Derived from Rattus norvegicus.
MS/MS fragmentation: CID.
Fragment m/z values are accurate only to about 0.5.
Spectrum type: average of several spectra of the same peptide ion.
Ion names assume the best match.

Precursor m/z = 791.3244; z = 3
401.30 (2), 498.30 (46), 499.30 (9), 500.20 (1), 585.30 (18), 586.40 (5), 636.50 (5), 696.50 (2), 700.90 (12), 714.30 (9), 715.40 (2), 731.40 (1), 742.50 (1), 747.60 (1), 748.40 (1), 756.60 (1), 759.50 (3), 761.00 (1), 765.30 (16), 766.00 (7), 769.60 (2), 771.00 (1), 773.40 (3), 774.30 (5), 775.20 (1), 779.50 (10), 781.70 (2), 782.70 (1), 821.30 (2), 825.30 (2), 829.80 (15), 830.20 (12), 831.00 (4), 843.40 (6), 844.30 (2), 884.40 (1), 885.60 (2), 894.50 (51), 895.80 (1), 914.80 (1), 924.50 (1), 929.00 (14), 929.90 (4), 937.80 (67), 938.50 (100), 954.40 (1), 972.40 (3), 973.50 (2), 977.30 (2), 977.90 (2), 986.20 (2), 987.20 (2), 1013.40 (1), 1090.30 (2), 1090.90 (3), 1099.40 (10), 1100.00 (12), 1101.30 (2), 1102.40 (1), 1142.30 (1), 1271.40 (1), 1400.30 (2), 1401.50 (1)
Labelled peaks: y3+ +PER = 401.30 | y4+ +P = 498.30 | y5+ +S = 585.30 | y6+ +E = 714.30 | y7+ +E = 843.40 | y8+ +E = 972.40 | b10++ = 636.50 | b11++ +E = 700.90 | b12++ +E = 765.30 | b13++ +E = 829.80 | b14++ +E = 894.50 | b15++ +S = 937.80 | b18++ +PPE = 1099.40 | b15-H2O++ = 929.00 | b16-H2O++ = 977.30 | y4+ 13C = 499.30 | y5+ 13C = 586.40 | y6+ 13C = 715.40 | y7+ 13C = 844.30 | y8+ 13C = 973.50
Putative peptide: FFHHADEEEEEEEESPPER
Chance of being right: 99%
Calculated mass: 2370.9513 Da | Share of listed intensity explained: 58% | Stretches of unproven order: F1-E10, P17-E18